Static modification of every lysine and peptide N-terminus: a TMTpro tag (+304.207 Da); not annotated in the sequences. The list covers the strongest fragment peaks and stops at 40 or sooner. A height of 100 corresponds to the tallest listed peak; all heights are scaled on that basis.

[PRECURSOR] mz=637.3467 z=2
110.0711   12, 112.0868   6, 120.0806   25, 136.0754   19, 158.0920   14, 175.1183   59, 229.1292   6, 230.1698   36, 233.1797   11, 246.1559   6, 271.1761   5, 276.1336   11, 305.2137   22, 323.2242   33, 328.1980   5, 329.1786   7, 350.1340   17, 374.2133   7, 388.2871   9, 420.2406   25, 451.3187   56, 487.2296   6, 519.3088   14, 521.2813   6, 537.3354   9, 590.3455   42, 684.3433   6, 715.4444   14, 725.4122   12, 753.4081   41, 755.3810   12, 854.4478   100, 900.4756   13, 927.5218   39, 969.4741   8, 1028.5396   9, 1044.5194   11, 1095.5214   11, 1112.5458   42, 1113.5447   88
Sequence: DVAYFQAR
Est. probability: 99%
Chemical formula: C52[13C]7H89N13[15N]2O16 | Calculated mass: 1272.6787 Da | Mass error: +0.1 ppm | Bond coverage: 7 of 7 | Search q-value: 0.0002 | Protein match: Anaphase-promoting complex subunit 5 (Anapc5, Q8BTZ4) | Organism: Mus musculus | Precursor neutral mass: 1272.679 Da
Peak assignments:
112.09 immonium R-NH3
120.08 immonium F
136.08 immonium Y
158.09 y1-NH3
175.12 y1
229.13 y2-NH3
246.16 y2
276.13 internal FQ
305.21 whole tag
374.21 y3
420.24 b1
519.31 b2
521.28 y4
590.35 b3
684.34 y5
725.41 a4
753.41 b4
755.38 y6
854.45 y7
900.48 b5
1028.54 b6

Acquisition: In terms of species, the sample is from Mus musculus. Recorded for this sample: strain: C57BL/6J; genotype: wild type; mixed in run: ages 6, 15, 24 and 30 months. Digestion was done with trypsin. The experiment used Orbitrap Fusion Lumos as its mass spectrometer.